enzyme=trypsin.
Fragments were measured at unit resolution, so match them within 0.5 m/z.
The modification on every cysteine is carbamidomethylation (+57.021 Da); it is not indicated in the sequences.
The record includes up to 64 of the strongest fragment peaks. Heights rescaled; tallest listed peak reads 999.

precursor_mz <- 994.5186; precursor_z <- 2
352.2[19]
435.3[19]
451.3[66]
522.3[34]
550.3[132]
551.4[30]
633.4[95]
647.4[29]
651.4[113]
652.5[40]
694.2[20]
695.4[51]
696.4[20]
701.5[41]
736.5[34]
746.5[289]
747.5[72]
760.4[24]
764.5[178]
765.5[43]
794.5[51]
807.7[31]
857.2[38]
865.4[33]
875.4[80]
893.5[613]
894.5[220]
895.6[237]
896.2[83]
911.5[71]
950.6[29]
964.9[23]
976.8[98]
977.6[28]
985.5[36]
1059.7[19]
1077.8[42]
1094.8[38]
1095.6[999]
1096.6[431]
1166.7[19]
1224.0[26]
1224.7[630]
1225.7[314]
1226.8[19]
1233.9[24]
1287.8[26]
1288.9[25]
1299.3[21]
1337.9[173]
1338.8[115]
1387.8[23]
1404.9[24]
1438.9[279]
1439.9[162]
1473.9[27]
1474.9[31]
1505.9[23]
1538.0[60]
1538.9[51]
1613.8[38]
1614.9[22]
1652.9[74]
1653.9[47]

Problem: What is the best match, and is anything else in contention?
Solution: VVHDVTIEPSPIWMQAR(+10) [firm]

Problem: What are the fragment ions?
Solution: y5 at 701.5; y7 at 911.5; y9 at 1095.6; y10 at 1224.7; y11 at 1337.9; y12 at 1438.9; y13 at 1538.0; y14 at 1652.9; y15++ at 895.6; b4 at 451.3; b5 at 550.3; b6 at 651.4; b7 at 764.5; b12 at 1287.8; b13 at 1473.9; b6-H2O at 633.4; b7-H2O at 746.5; b8-H2O at 875.4; b10-H2O at 1059.7; a5 at 522.3; a7 at 736.5; a8 at 865.4; b8 or y7-H2O at 893.5; p-H2O++ at 985.5; b5 13C at 551.4; b6 13C at 652.5; b7 13C at 765.5; y9 13C at 1096.6; y10 13C at 1225.7; b12 13C at 1288.9; y11 13C at 1338.8; y12 13C at 1439.9; b13 13C at 1474.9; y13 13C at 1538.9; y14 13C at 1653.9

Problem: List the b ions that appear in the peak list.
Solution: b4, b5, b6, b7, b12 and b13.

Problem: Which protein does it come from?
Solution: Phenylalanine--tRNA ligase beta subunit (pheT, Q9AGR3), residues 228 to 244; the same sequence is also encoded elsewhere (other genes: 3).

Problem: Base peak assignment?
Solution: The identity of the m/z 1095.6 peak is y9: the last 9 residues (PSPIWMQAR), charge 1+.